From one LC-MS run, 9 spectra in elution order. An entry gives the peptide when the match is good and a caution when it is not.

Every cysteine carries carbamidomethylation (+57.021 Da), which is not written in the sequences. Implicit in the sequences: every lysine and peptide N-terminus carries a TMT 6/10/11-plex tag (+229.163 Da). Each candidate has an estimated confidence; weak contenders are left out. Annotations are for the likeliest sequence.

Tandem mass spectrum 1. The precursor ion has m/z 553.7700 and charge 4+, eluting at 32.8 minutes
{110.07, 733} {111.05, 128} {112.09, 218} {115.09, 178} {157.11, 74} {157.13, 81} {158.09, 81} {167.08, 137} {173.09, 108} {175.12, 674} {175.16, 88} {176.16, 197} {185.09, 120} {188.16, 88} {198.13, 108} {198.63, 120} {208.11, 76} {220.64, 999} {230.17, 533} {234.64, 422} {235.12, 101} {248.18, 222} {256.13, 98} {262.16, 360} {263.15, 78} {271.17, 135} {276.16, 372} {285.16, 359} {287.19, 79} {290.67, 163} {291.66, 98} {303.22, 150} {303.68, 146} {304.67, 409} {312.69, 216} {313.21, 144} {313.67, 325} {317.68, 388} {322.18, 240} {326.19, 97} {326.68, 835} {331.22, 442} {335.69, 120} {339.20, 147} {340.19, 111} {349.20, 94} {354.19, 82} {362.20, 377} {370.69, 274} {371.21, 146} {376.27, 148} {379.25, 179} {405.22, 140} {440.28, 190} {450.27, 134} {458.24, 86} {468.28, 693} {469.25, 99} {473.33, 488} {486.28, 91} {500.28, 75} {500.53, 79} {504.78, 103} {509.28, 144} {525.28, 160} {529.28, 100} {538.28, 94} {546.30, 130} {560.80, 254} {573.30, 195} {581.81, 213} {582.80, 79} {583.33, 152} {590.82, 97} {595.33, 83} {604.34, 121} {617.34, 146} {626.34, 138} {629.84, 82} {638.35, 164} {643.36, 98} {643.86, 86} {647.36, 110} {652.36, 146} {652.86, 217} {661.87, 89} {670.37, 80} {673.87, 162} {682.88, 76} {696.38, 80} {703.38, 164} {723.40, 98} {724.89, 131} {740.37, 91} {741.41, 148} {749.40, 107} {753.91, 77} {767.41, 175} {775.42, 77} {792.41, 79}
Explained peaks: 175.12 [y1], 643.36 [y6], 322.18 [y6++], 331.22 [b1], 468.28 [b2], 234.64 [b2++], 285.16 [b3++], 670.37 [b4], 335.69 [b4++], 741.41 [b5], 371.21 [b5++], 157.11 [y1-H2O], 158.09 [y1-NH3], 313.21 [y2-H2O], 458.24 [y4-NH3], 313.67 [y6-NH3++], 405.22 [y8-H3PO4++], 450.27 [b2-H2O], 276.16 [b3-H2O++], 652.36 [b4-H2O], 326.68 [b4-H2O++], 723.40 [b5-H2O], 362.20 [b5-H2O++], 604.34 [b10-H3PO4++], 652.86 [b11-H3PO4++], 303.22 [a1], 440.28 [a2], 173.09 [TA internal], 256.13 [PAS internal], 469.25 [PASGR internal], 110.07 [Imm-H], 112.09 [Imm-R-NH3], 230.17 [intact tag]
Candidates:
#1 THTTALAGRS(ph)PS(ph)PASGRR (confidence 0.80)
#2 THTT(ph)ALAGRSPS(ph)PASGRR (confidence 0.10)
Positional isomers that this scan does not fully resolve.
From protein: Serine/arginine repetitive matrix protein 2 (SRRM2, Q9UQ35)

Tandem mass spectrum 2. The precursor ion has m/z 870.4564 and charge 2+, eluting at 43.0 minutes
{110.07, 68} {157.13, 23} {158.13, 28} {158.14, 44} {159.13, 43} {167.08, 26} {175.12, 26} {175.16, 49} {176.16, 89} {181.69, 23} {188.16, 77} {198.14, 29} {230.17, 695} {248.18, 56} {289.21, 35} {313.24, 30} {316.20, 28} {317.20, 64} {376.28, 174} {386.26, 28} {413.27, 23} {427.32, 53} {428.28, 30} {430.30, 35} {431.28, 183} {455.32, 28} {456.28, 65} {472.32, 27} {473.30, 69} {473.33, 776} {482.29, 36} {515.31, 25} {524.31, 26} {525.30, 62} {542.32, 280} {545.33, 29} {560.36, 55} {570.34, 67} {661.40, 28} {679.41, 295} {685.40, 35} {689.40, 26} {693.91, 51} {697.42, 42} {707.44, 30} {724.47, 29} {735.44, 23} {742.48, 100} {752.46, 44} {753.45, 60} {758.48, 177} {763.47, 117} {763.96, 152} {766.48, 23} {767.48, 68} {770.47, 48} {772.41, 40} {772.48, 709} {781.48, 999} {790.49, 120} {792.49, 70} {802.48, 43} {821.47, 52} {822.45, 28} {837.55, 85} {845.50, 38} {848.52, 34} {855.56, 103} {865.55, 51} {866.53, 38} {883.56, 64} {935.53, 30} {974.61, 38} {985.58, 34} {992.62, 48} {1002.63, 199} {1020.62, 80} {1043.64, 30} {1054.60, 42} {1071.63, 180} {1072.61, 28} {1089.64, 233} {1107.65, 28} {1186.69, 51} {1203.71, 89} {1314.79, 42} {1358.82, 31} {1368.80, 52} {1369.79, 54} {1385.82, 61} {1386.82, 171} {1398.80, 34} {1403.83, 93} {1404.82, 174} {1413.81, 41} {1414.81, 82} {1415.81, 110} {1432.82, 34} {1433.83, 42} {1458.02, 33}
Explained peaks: 376.28 [y1], 473.33 [y2], 317.20 [b1], 473.30 [b2], 455.32 [y2-H2O], 679.41 [y4-H3PO4], 792.49 [y5-H3PO4], 1002.63 [y7-H3PO4], 456.28 [b2-NH3], 542.32 [b3-H3PO4], 752.46 [b5-H3PO4], 865.55 [b6-H3PO4], 289.21 [a1], 821.47 [p-H3PO4++], 110.07 [Imm-H], 230.17 [intact tag]
Candidates:
#1 SRS(ph)PIIHS(ph)PK (confidence 0.99)
Modified residues: phosphorylation on S3 and phosphorylation on S8
Formula: C65[13C]8H126N18[15N]2O24P2
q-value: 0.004
From protein: Pre-mRNA cleavage complex 2 protein Pcf11 (PCF11, O94913)
Order not fixed by the main ion series: S3-S8

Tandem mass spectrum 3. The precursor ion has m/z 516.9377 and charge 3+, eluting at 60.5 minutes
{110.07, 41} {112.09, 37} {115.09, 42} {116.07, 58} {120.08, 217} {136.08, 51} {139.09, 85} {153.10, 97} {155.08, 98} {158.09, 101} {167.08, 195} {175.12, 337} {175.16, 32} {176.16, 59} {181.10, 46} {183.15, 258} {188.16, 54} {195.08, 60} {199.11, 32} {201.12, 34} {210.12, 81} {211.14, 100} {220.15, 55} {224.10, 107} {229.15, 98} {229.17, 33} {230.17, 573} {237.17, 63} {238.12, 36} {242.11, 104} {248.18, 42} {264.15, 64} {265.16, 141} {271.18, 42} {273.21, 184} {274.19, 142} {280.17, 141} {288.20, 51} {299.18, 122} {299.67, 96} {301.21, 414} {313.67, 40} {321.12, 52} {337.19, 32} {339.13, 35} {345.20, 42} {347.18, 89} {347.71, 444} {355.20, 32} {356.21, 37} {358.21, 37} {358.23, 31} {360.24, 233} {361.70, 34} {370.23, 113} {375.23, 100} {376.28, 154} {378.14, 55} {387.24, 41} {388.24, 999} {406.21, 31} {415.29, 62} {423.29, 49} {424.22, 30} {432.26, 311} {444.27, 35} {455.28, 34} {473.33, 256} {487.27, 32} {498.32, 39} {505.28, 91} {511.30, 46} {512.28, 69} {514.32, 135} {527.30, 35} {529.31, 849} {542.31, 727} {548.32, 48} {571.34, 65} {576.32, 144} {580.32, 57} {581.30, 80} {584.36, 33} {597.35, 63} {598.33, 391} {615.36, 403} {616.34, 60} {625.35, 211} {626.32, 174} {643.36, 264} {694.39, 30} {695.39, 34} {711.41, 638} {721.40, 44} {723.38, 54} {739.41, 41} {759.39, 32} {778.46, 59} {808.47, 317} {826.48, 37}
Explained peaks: 175.12 [y1], 288.20 [y2], 375.23 [y3], 432.26 [y4], 529.31 [y5], 265.16 [y5++], 301.21 [b1], 388.24 [b2], 542.31 [b4], 643.36 [b5], 158.09 [y1-NH3], 271.18 [y2-NH3], 358.21 [y3-NH3], 511.30 [y5-H2O], 512.28 [y5-NH3], 598.33 [y6-H3PO4], 299.67 [y6-H3PO4++], 711.41 [y7-H3PO4], 356.21 [y7-H3PO4++], 808.47 [y8-H3PO4], 370.23 [b2-H2O], 625.35 [b5-H2O], 273.21 [a1], 360.24 [a2], 514.32 [a4], 615.36 [a5], 155.08 [PG internal], 181.10 [TP-H2O internal], 183.15 [PL-CO internal], 199.11 [TP internal], 201.12 [SL internal], 211.14 [PL internal], 224.10 [SPG-H2O internal], 242.11 [SPG internal], 355.20 [PGSL internal], 378.14 [PLS(ph) internal], 112.09 [Imm-R-NH3], 230.17 [intact tag]
Candidates:
#1 ASPGTPLS(ph)PGSLR (confidence 0.99)
Modified residues: phosphorylation on S8
Formula: C61[13C]4H111N17[15N]O23P
From protein: Solute carrier organic anion transporter family member 4A1 (SLCO4A1, Q96BD0)
Order not fixed by the main ion series: P3-G4, P6-S8

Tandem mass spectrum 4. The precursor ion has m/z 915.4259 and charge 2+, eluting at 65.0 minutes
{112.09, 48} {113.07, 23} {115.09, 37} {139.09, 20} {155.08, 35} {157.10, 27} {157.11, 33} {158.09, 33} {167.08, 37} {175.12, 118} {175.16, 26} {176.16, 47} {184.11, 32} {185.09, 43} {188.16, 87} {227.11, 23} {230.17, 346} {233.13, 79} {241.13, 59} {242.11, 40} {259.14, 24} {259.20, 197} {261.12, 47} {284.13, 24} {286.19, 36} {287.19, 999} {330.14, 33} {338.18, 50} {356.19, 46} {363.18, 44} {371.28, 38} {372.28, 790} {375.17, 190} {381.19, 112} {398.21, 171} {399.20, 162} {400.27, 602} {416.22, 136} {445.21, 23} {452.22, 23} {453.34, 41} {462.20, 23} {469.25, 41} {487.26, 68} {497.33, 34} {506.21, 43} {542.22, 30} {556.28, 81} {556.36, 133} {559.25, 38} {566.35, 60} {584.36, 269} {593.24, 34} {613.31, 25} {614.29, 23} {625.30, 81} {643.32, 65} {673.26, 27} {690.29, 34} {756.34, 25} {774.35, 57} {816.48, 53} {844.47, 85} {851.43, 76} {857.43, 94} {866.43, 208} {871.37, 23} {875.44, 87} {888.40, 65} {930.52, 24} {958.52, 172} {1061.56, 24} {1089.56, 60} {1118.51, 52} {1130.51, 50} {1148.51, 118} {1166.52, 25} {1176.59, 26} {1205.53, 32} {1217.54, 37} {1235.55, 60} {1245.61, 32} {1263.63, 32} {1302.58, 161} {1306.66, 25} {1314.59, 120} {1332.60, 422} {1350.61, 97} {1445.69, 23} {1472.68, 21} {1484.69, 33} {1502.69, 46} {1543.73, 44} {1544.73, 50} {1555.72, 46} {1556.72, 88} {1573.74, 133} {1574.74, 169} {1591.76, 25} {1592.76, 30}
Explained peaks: 175.12 [y1], 416.22 [y4], 487.26 [y5], 287.19 [b1], 400.27 [b2], 497.33 [b3], 584.36 [b4], 844.47 [b6], 958.52 [b7], 1089.56 [b8], 1176.59 [b9], 157.11 [y1-H2O], 158.09 [y1-NH3], 398.21 [y4-H2O], 399.20 [y4-NH3], 469.25 [y5-H2O], 556.28 [y6-H3PO4], 643.32 [y7-H3PO4], 774.35 [y8-H3PO4], 888.40 [y9-H3PO4], 1148.51 [y11-H3PO4], 1235.55 [y12-H3PO4], 1332.60 [y13-H3PO4], 1445.69 [y14-H3PO4], 566.35 [b4-H2O], 1245.61 [b10-H3PO4], 259.20 [a1], 372.28 [a2], 556.36 [a4], 816.48 [a6], 930.52 [a7], 1061.56 [a8], 866.43 [p-H3PO4++], 155.08 [PG internal], 157.10 [PS-CO internal], 167.08 [PS-H2O internal], 185.09 [PS internal], 233.13 [PY-CO internal], 242.11 [PGS internal], 261.12 [PY internal], 375.17 [PYN internal], 445.21 [PSPY internal], 462.20 [SPYN internal], 506.21 [PYNM internal], 559.25 [PSPYN internal], 593.24 [PYNMS internal], 690.29 [PSPYNM internal], 112.09 [Imm-R-NH3], 230.17 [intact tag]
Candidates:
#1 GLPSPYNMSS(ph)APGSR (confidence 0.98)
Modified residues: phosphorylation on S10
Formula: C72[13C]4H122N20[15N]O27PS
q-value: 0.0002
From protein: Desmoplakin (DSP, P15924)
Order not fixed by the main ion series: P5-Y6, P12-S14

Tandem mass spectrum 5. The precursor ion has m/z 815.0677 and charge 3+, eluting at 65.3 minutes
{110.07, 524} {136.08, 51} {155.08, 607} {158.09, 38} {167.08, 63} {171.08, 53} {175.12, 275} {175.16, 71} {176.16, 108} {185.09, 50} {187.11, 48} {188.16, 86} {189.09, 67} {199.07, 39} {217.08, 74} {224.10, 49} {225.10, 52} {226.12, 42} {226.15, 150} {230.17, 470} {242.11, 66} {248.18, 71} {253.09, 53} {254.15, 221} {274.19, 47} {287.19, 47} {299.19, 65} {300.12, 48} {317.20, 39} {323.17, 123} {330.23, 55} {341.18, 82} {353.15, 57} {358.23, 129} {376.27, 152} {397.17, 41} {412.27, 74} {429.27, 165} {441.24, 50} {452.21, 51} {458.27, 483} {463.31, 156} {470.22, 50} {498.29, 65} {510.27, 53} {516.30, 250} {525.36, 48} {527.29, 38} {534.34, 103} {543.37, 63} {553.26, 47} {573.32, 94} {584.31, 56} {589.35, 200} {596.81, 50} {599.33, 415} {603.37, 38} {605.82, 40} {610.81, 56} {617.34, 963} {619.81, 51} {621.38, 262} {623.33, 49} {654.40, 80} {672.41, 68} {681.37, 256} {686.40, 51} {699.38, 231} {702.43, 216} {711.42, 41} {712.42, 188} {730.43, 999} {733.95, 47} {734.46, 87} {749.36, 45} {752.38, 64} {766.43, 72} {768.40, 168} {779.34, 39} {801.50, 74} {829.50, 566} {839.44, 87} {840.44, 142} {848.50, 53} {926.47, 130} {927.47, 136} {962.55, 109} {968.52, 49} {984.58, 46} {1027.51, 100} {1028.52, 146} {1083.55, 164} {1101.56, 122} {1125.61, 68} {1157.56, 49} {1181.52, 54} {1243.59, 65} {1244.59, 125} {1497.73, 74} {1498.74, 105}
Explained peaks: 376.27 [y1], 463.31 [y2], 534.34 [y3], 621.38 [y4], 734.46 [y5], 848.50 [y6], 962.55 [y7], 1125.61 [y8], 397.17 [b1], 623.33 [b3], 752.38 [b4], 1181.52 [b8], 603.37 [y4-H2O], 412.27 [b2-H3PO4], 525.36 [b3-H3PO4], 654.40 [b4-H3PO4], 711.42 [b5-H3PO4], 968.52 [b7-H3PO4], 1083.55 [b8-H3PO4], 610.81 [b9-H3PO4++], 749.36 [b11-H3PO4++], 110.07 [Imm-H], 136.08 [Imm-Y], 230.17 [intact tag]
Candidates:
#1 S(ph)LLEGQEDHYNNLSASK (confidence 0.99)
Modified residues: phosphorylation on S1
Formula: C96[13C]8H166N25[15N]2O38P
From protein: Keratin, type I cytoskeletal 19 (KRT19, P08727)
Order not fixed by the main ion series: G5-D8

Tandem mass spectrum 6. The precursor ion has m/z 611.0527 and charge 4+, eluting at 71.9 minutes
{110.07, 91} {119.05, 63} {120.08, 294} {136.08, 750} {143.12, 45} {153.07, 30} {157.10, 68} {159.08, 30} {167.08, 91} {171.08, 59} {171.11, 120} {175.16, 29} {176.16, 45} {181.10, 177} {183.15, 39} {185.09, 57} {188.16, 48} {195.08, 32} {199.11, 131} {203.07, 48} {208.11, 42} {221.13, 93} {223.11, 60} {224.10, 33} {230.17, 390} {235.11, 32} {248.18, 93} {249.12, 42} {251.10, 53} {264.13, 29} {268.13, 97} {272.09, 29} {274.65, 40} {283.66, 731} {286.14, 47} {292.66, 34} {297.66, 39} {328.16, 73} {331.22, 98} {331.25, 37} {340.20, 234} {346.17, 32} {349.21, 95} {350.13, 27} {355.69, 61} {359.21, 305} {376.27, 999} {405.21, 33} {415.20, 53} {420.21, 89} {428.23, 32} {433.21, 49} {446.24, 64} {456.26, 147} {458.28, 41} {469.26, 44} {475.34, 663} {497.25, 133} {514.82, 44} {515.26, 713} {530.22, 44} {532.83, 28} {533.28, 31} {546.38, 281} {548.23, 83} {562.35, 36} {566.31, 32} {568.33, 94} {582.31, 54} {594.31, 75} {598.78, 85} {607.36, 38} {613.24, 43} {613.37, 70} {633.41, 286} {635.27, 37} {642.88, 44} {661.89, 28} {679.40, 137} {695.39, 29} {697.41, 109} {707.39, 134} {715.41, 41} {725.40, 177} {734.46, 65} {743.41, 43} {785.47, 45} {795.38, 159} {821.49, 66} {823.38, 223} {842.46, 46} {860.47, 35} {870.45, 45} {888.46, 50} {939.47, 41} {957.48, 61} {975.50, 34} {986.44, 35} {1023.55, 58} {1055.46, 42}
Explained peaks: 376.27 [y1], 475.34 [y2], 546.38 [y3], 633.41 [y4], 734.46 [y5], 821.49 [y6], 1023.55 [y8], 359.21 [b1], 446.24 [b2], 613.24 [b3], 823.38 [b5], 986.44 [b6], 428.23 [b2-H2O], 515.26 [b3-H3PO4], 725.40 [b5-H3PO4], 888.46 [b6-H3PO4], 975.50 [b7-H3PO4], 1055.46 [b7-H2O], 331.22 [a1], 795.38 [a5], 143.12 [AV-CO internal], 157.10 [SP-CO internal], 159.08 [SA internal], 167.08 [SP-H2O internal], 171.11 [AV internal], 181.10 [PT-H2O internal], 185.09 [SP internal], 199.11 [PT internal], 203.07 [SD internal], 221.13 [TF-CO internal], 223.11 [YS-CO internal], 235.11 [FS internal], 249.12 [TF internal], 251.10 [YS internal], 268.13 [SPT-H2O internal], 286.14 [SPT internal], 328.16 [PTF-H2O internal], 346.17 [PTF internal], 350.13 [FSD internal], 433.21 [SPTF internal], 548.23 [PTFSD internal], 635.27 [PTFSDS internal], 120.08 [Imm-F], 136.08 [Imm-Y], 230.17 [intact tag]
Candidates:
#1 ESS(ph)PLYSPTFSDSTSAVK (confidence 0.98)
Modified residues: phosphorylation on S3
Formula: C99[13C]8H168N21[15N]2O39P
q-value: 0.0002
From protein: Microtubule-associated protein 1B (MAP1B, P46821)
Order not fixed by the main ion series: P4-L5, S7-F10, S11-D12

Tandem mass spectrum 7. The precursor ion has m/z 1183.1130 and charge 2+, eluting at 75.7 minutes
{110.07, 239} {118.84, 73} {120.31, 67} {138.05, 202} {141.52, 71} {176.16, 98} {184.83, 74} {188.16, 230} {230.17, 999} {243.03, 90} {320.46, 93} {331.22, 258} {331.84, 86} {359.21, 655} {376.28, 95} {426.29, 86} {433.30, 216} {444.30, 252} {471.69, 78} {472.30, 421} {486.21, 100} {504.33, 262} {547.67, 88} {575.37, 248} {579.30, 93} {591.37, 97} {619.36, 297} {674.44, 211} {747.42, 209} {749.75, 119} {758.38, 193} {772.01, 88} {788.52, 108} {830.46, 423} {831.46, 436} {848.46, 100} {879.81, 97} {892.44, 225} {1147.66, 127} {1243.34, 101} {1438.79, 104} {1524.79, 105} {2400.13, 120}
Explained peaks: 376.28 [y1], 433.30 [y2], 504.33 [y3], 575.37 [y4], 674.44 [y5], 359.21 [b1], 472.30 [b2], 619.36 [b3], 747.42 [b4], 830.46 [b5-H2O], 331.22 [a1], 444.30 [a2], 591.37 [a3], 110.07 [Imm-H], 230.17 [intact tag], 831.46 [b5-H2O iso1]
Candidates:
#1 ELFQTPGHT(ph)EELVAAGK (confidence 0.65)
#2 ELFQT(ph)PGHTEELVAAGK (confidence 0.30)
Positional isomers that this scan does not fully resolve.
From protein: Proliferation marker protein Ki-67 (MKI67, P46013)

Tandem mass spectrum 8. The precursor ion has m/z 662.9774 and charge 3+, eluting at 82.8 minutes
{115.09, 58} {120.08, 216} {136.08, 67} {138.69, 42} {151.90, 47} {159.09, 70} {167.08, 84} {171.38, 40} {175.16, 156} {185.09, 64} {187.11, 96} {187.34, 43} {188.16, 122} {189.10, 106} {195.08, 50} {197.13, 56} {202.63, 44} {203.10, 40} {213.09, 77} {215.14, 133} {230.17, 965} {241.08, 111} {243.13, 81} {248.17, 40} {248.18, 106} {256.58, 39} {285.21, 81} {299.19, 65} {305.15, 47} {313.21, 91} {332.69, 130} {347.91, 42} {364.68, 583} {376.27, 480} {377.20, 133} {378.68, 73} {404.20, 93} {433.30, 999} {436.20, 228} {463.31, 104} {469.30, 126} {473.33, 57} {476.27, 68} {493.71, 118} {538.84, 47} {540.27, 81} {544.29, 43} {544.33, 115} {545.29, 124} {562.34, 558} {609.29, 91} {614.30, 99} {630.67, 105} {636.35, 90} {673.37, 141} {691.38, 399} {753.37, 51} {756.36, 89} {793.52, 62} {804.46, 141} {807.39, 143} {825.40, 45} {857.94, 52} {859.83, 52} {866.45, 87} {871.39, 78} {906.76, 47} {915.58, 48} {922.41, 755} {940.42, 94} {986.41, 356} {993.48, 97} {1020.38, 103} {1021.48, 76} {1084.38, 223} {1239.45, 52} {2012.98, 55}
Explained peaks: 376.27 [y1], 433.30 [y2], 562.34 [y3], 691.38 [y4], 804.46 [y5], 377.20 [b1], 540.27 [b2], 1084.38 [b6], 544.33 [y3-H2O], 673.37 [y4-H2O], 476.27 [b2-CH4SO], 609.29 [b3-H3PO4], 756.36 [b4-H3PO4], 871.39 [b5-H3PO4], 986.41 [b6-H3PO4], 1020.38 [b6-CH4SO], 120.08 [Imm-F], 136.08 [Imm-Y], 230.17 [intact tag]
Candidates:
#1 M(ox)YS(ph)FDDVLEEGK (confidence 0.99)
Modified residues: oxidation on M1 and phosphorylation on S3
Formula: C79[13C]8H134N15[15N]2O31PS
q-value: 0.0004
From protein: LIM domain only protein 7 (LMO7, Q8WWI1)
Order not fixed by the main ion series: S3-D6

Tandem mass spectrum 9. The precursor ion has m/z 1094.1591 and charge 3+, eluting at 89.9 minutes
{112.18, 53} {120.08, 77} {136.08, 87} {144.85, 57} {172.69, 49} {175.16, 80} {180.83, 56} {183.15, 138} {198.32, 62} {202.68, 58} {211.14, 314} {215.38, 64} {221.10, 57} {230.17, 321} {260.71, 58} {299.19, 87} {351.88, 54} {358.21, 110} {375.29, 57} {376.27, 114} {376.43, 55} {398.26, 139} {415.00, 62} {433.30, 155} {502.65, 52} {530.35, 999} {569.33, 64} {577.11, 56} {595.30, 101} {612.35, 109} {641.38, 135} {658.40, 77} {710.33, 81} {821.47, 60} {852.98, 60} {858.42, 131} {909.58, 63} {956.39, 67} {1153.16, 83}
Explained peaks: 376.27 [y1], 433.30 [y2], 530.35 [y3], 658.40 [y4], 821.47 [y5], 595.30 [b3], 710.33 [b4], 956.39 [b6], 641.38 [y4-NH3], 398.26 [b2-H3PO4], 612.35 [b4-H3PO4], 858.42 [b6-H3PO4], 183.15 [PL-CO internal], 211.14 [PL internal], 358.21 [PLF internal], 120.08 [Imm-F], 136.08 [Imm-Y], 230.17 [intact tag]
Candidates:
#1 S(ph)VVDMDLDDTDDGDDNAPLFYQPGK (confidence 0.90)
Modified residues: phosphorylation on S1
Formula: C132[13C]8H213N30[15N]2O54PS
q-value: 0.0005
From protein: E3 ubiquitin-protein ligase UBR5 (UBR5, O95071)
Order not fixed by the main ion series: S1-V3, M5-D6, L7-F20

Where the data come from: Sample species: Homo sapiens. Sample conditions: material: biliary tract cancer cells; strain: KKU-213; time: 30 min; extract: Fe(III)-IMAC phosphopeptide enrichment. Protease for the digest: trypsin. Instrument for these spectra: Q Exactive.